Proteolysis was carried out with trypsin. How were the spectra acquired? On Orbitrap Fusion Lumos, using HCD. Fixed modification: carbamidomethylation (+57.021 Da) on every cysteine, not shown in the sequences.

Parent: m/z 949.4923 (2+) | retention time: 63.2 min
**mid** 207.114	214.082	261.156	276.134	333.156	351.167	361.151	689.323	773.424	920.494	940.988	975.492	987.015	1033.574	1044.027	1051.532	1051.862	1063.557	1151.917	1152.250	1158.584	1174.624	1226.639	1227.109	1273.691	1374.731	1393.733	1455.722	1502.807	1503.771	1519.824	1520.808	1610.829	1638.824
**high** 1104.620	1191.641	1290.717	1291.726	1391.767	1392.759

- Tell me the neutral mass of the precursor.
  Applying (m/z − 1.00728) × 2 yields 1896.970 Da.

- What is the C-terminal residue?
  Residue: lysine (K).

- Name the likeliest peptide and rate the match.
  GSSFQTVSALFRENLNK
Assignment confidence: 99%

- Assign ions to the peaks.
  1191.641  y10+
1392.759  y12+ 13C
1391.767  y12+
1291.726  y11+ 13C
1290.717  y11+
1104.620  y9+
1174.624  y10-NH3+
1033.574  y8+
920.494  y7+
261.156  y2+
940.988  parent-NH3++
214.082  b3-H2O+
1519.824  y13+
1374.731  y12-NH3+
361.151  b4-H2O+
1502.807  y13-NH3+
773.424  y6+
276.134  internal FQ
689.323  b7-H2O+
1273.691  y11-NH3+

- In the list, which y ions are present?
  y2, y6, y7, y8, y9, y10, y11, y12 and y13.

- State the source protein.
  Myosin-2 (Myh2, G3UW82), residues 648 to 664; number of other genes with the same peptide: 4.

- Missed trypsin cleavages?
  1; cleavage was missed after R12.

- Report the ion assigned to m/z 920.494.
  The identity of the m/z 920.494 peak is y7+: the last 7 residues (FRENLNK), charge 1+.